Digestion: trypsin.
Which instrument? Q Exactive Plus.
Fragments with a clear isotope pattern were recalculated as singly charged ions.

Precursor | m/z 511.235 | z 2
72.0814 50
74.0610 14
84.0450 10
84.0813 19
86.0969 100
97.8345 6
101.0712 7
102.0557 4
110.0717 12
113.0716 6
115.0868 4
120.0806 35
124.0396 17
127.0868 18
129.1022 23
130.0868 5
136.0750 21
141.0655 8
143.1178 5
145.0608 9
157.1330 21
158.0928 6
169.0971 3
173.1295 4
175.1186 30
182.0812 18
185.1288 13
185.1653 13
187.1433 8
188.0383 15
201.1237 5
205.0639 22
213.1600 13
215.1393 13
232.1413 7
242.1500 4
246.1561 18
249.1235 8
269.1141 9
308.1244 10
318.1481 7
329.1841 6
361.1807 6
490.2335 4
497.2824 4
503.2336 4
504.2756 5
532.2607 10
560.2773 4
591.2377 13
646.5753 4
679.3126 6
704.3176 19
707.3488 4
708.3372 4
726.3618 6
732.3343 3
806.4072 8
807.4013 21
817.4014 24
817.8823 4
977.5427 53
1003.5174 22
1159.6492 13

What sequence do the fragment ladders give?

The precursor ion at m/z 511.235 carries charge 2+, so its neutral mass is 1020.455 Da.

y series, reading in from the C-terminus, initial value water plus a proton (19.018):
y1 175.1186: +156.1008 = R
y2 246.1561: +71.0375 = A
y3 361.1807: +115.0246 = D
y5 591.2377: +230.0570 = maybe D + D
y6 704.3176: +113.0799 = L/I
y7 817.4014: +113.0838 = L/I
Last y ion to MH+: 204.06 = a gap, perhaps G + M(+15.99)

With a proton (1.007) as the starting point, the b ladder from the N-terminus reads:
b2 205.0639: +204.0566 = a gap, perhaps G + M(+15.99)
b3 318.1481: +113.0842 = L/I

Sequence with mass gaps: <204.0566>LL<230.0570>DAR. Mass does not tell L from I, so L stands for either.

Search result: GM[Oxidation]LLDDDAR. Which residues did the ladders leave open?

- GM[Oxidation]: calculated 204.057, observed 204.0566
- DD: calculated 230.054, observed 230.0570
The whole peptide comes to 1020.455 Da, against 1020.455 measured.

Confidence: 0.99
Peak assignments:
- 175.1186: y1
- 246.1561: y2
- 361.1807: y3
- 591.2377: y5
- 704.3176: y6
- 817.4014: y7
- 205.0639: b2
- 318.1481: b3
- 158.0928: y1-NH3
- 141.0655: b2-CH4SO
- 86.0969: immonium L/I